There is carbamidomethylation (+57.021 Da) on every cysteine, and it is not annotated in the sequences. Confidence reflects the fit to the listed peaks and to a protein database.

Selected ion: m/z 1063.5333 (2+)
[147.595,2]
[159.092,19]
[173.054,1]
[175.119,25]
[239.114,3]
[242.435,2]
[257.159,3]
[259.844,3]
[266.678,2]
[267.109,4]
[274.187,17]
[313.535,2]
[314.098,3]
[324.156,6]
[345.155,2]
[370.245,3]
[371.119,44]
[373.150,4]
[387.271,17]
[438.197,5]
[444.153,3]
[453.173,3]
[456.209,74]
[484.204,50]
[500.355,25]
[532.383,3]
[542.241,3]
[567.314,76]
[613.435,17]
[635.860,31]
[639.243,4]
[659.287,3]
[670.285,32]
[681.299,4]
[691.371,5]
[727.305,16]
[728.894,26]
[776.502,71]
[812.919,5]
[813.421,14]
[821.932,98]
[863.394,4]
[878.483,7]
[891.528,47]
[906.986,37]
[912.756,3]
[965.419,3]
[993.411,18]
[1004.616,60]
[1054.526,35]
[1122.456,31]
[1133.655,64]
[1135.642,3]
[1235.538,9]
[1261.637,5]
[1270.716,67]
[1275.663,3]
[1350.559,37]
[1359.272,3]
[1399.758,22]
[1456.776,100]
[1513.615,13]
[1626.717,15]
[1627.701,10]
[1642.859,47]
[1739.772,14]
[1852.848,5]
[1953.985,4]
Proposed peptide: (pyro)-QSDGIWGEHEIDYILLVR
Posterior probability: 99%
PTMs: cyclisation to pyroglutamate on the N-terminus | Calculated monoisotopic mass: 2125.0480 Da | Matched intensity: 87% | Cleavages seen: 15 of 17 | Protein match: Isopentenyl-diphosphate Delta-isomerase 1 (IDI1, Q13907) | Location: 139-156 | Taxon: Homo sapiens
Peak identities: imm. W at 159.092 | internal-DG at 173.054 | y1+ at 175.119 | internal-EH-CO at 239.114 | y2-NH3+ at 257.159 | internal-EH at 267.109 | y2+ at 274.187 | b3+ at 314.098 | y3-NH3+ at 370.245 | b4+ at 371.119 | internal-WGE at 373.150 | y3+ at 387.271 | internal-GEHE at 453.173 | a5+ at 456.209 | b5+ at 484.204 | y4+ at 500.355 | y5+ at 613.435 | y10++ at 635.860 | b6+ at 670.285 | y11-H2O++ at 691.371 | b7+ at 727.305 | y12++ at 728.894 | y6+ at 776.502 | y13-H2O++ at 812.919 | y13-NH3++ at 813.421 | y13++ at 821.932 | y14++ at 878.483 | y7+ at 891.528 | y15++ at 906.986 | b9+ at 993.411 | y8+ at 1004.616 | parent-H2O++ at 1054.526 | b10+ at 1122.456 | y9+ at 1133.655 | b11+ at 1235.538 | y10+ at 1270.716 | b12+ at 1350.559 | y11+ at 1399.758 | y12+ at 1456.776 | b13+ at 1513.615 | b14+ at 1626.717 | y13+ at 1642.859

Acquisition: Organism of origin: Homo sapiens. Conditions of this sample: run type: fraction series; strain: Hep3B; material: cells; health: hepatocellular carcinoma; method: Q Exactive, data-dependent LC-MS/MS; fraction: fraction 8. The fragmentation method was HCD.